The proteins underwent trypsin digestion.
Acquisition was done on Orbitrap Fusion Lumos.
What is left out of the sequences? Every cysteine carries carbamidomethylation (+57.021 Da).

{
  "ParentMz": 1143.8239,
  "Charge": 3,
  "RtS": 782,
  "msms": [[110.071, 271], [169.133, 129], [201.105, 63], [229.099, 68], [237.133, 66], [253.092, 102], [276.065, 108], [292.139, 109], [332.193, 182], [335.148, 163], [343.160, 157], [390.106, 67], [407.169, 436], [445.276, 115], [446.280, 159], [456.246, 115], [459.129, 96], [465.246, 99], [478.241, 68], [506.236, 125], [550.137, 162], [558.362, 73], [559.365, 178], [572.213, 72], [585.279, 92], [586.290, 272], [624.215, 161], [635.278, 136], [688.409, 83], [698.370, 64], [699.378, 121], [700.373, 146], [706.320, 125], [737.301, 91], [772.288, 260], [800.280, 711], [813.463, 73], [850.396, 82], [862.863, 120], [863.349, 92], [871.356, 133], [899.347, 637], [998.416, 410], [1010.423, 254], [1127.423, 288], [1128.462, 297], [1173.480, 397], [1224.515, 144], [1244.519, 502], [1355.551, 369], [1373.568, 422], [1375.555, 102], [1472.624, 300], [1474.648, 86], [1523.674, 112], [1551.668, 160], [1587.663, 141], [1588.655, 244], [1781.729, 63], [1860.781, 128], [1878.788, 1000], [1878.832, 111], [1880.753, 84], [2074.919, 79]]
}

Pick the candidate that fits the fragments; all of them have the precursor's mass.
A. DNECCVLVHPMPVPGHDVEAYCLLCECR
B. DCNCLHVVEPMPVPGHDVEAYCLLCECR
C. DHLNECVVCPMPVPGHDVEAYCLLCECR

Option B, DCNCLHVVEPMPVPGHDVEAYCLLCECR. b and y ions with a match: 17 for A, 23 for B and 18 for C.

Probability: 98%
Assigned peaks: 110.071 -> imm H, 201.105 -> int. PM-CO, 229.099 -> int. PM, 237.133 -> int. HV, 253.092 -> int. HD, 276.065 -> b2, 292.139 -> int. PGH, 335.148 -> y2, 390.106 -> b3, 407.169 -> int. PGHD, 465.246 -> int. HVVE, 506.236 -> int. PGHDV, 550.137 -> b4, 624.215 -> y4, 635.278 -> int. PGHDVE, 737.301 -> y5, 772.288 -> a6, 800.280 -> b6, 850.396 -> y6, 862.863 -> y13²⁺, 871.356 -> a7, 899.347 -> b7, 998.416 -> b8, 1010.423 -> y7, 1173.480 -> y8, 1224.515 -> b10, 1244.519 -> y9, 1355.551 -> b11, 1373.568 -> y10, 1472.624 -> y11, 1474.648 -> b25-H2O²⁺, 1523.674 -> a13, 1551.668 -> b13, 1587.663 -> y12, 1588.655 -> y12 iso1, 1781.729 -> y14, 1860.781 -> y15-H2O, 1878.788 -> y15, 2074.919 -> y17